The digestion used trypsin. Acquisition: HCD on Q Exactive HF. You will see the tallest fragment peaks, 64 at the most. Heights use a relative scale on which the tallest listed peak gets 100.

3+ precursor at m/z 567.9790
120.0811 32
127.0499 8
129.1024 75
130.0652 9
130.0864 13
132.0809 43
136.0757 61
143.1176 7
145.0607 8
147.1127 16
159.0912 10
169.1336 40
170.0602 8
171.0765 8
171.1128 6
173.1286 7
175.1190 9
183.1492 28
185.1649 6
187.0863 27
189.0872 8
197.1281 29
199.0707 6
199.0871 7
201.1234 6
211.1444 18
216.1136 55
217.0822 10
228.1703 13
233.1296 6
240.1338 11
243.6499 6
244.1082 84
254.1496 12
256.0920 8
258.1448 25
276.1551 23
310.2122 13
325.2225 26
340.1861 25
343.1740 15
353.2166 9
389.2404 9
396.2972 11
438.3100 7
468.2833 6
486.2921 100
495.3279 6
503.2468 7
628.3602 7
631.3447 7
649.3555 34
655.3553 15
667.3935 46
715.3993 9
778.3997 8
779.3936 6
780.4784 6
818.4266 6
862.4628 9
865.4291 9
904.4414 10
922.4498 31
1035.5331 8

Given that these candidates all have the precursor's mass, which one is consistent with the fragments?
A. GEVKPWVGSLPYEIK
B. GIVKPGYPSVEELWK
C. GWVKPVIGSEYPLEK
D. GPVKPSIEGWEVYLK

C

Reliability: 0.99
Fragment assignments:
y1: 147.1127
y2: 276.1551
y3: 389.2404
y4: 486.2921
y4++: 243.6499
y5: 649.3555
y6: 778.3997
y7: 865.4291
y8: 922.4498
y9: 1035.5331
b2: 244.1082
b3: 343.1740
b6: 667.3935
b7: 780.4784
y1-H2O: 129.1024
y1-NH3: 130.0864
y2-H2O: 258.1448
y4-H2O: 468.2833
y5-H2O: 631.3447
y8-H2O: 904.4414
a2: 216.1136
internal GS-H2O: 127.0499
internal IG-CO: 143.1176
internal GS: 145.0607
internal PV-CO: 169.1336
internal IG: 171.1128
internal PL-CO: 183.1492
internal SE-CO: 189.0872
internal PV: 197.1281
internal SE-H2O: 199.0707
internal PL: 211.1444
internal SE: 217.0822
internal VK: 228.1703
internal PVI: 310.2122
internal VKP: 325.2225
internal PLE: 340.1861
internal KPVI: 438.3100
internal EYPL: 503.2468
imm Y: 136.0757
imm W: 159.0912